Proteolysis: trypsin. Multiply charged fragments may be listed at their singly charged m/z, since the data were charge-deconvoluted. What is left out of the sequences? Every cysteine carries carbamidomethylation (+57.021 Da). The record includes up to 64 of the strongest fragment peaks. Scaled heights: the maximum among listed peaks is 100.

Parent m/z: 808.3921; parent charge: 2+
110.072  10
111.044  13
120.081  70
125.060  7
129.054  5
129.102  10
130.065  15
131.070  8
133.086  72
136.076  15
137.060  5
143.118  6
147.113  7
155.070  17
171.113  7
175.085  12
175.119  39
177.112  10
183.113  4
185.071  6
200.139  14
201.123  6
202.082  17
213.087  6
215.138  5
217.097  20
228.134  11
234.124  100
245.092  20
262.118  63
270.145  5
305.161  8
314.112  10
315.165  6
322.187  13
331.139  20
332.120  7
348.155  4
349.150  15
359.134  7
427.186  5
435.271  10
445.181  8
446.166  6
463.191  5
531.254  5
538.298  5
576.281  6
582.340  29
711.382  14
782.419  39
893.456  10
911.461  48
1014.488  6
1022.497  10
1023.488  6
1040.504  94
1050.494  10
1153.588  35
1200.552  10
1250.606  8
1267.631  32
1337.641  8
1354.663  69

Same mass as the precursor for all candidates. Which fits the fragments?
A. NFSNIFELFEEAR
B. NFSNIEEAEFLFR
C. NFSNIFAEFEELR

B
The b and y ion matches total 9 for A, 15 for B and 9 for C.

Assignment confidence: confident
Fragment ions:
| m/z | ion |
|---|---|
| 120.081 | immonium F |
| 175.119 | y1 |
| 200.139 | int NI-CO |
| 202.082 | int SN |
| 228.134 | int NI |
| 234.124 | a2 |
| 245.092 | b2-NH3 |
| 262.118 | b2 |
| 305.161 | y2-NH3 |
| 315.165 | int SNI |
| 322.187 | y2 |
| 331.139 | b3-H2O |
| 332.120 | b3-NH3 |
| 348.155 | int AEF |
| 349.150 | b3 |
| 435.271 | y3 |
| 445.181 | b4-H2O |
| 446.166 | b4-NH3 |
| 463.191 | b4 |
| 576.281 | b5 |
| 582.340 | y4 |
| 711.382 | y5 |
| 782.419 | y6 |
| 893.456 | y7-H2O |
| 911.461 | y7 |
| 1022.497 | y8-H2O |
| 1040.504 | y8 |
| 1153.588 | y9 |
| 1250.606 | y10-NH3 |
| 1267.631 | y10 |
| 1337.641 | y11-NH3 |
| 1354.663 | y11 |